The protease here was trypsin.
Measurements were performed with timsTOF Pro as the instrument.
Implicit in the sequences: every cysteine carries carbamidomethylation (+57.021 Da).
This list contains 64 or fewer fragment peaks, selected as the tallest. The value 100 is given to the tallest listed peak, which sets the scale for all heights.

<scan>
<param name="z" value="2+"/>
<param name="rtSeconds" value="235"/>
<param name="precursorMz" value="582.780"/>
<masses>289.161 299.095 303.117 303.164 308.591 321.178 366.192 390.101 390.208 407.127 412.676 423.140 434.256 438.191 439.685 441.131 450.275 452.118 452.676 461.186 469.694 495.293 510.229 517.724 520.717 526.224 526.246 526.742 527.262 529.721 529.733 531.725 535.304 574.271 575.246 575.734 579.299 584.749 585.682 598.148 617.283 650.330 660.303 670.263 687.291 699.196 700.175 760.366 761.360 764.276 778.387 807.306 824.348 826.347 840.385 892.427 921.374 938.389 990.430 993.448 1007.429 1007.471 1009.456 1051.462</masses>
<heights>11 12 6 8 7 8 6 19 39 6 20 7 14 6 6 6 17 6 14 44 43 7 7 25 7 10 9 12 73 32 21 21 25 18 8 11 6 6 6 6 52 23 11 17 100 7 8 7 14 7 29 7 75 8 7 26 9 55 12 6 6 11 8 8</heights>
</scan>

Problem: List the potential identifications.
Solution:
#1 LINHCHTNR - confident, 99%

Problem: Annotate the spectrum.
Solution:
289.161  y2
390.208  y3
527.262  y4
687.291  y5
824.348  y6
412.676  y6(2+)
938.389  y7
469.694  y7(2+)
1051.462  y8
526.246  y8(2+)
990.430  b8
510.229  y4-NH3
670.263  y5-NH3
921.374  y7-NH3
461.186  y7-NH3(2+)
517.724  y8-NH3(2+)
574.271  precursor-NH3(2+)

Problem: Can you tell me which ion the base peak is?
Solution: Ion: y5. m/z: 687.291. Corresponds to the last 5 residues (CHTNR), charge 1+.

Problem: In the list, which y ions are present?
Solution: y2, y3, y4, y5, y6, y7 and y8.

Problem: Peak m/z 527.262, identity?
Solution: At m/z 527.262: y4, corresponding to the last 4 residues (HTNR), charge 1+.